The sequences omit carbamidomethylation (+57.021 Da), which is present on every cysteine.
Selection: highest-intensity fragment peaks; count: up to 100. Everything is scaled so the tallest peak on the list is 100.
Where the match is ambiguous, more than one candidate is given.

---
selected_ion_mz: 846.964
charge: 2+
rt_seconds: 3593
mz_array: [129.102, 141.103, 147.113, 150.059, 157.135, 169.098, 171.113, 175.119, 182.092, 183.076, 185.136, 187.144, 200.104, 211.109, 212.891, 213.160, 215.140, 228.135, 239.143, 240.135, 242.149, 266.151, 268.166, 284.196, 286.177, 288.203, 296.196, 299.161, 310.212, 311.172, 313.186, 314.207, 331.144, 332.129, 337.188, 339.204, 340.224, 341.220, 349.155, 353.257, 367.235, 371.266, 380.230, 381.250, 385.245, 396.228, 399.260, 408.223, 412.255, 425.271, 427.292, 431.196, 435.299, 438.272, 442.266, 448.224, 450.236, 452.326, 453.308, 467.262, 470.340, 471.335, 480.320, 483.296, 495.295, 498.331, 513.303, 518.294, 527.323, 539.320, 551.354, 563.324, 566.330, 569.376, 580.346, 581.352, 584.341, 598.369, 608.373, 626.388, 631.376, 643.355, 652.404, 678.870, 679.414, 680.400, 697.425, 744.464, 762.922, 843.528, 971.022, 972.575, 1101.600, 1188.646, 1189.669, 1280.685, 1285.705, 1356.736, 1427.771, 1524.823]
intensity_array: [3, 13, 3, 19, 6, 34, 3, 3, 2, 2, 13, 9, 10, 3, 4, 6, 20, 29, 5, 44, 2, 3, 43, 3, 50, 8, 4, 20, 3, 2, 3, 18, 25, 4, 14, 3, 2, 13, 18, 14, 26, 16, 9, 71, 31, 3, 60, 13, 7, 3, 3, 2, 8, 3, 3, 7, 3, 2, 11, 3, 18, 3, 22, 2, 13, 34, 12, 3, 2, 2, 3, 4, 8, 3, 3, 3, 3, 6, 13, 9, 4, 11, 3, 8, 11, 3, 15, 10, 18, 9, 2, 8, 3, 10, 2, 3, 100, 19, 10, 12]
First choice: PAPAAPSEEVLLTEIR (prob. 99%)
Modifications: none
Matched intensity: 31%
Cleavages seen: 13 of 15
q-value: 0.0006
Source protein: Large-conductance mechanosensitive channel (mscL, Q57F40)
Protein positions: 114-129
Taxon: Brucella abortus
Order taken from the database: P1-A2, T13-E14
Peak annotations: {"a2": 141.103, "b2": 169.098, "y1": 175.119, "int APA": 240.135, "b3": 266.151, "y2": 288.203, "int APAA": 311.172, "b4": 337.188, "a5": 380.230, "b5": 408.223, "int VLLT": 427.292, "y4": 518.294, "y5": 631.376, "y11++": 643.355, "y12++": 678.870, "y6": 744.464, "y14++": 762.922, "y7": 843.528, "y8": 972.575, "y9": 1101.600, "y10": 1188.646, "y11": 1285.705, "y12": 1356.736, "y13": 1427.771, "y14": 1524.823}

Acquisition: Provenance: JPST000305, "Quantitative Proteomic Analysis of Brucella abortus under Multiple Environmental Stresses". The sample was sourced from Brucella abortus. Cleaved with trypsin. Instrument = Q Exactive.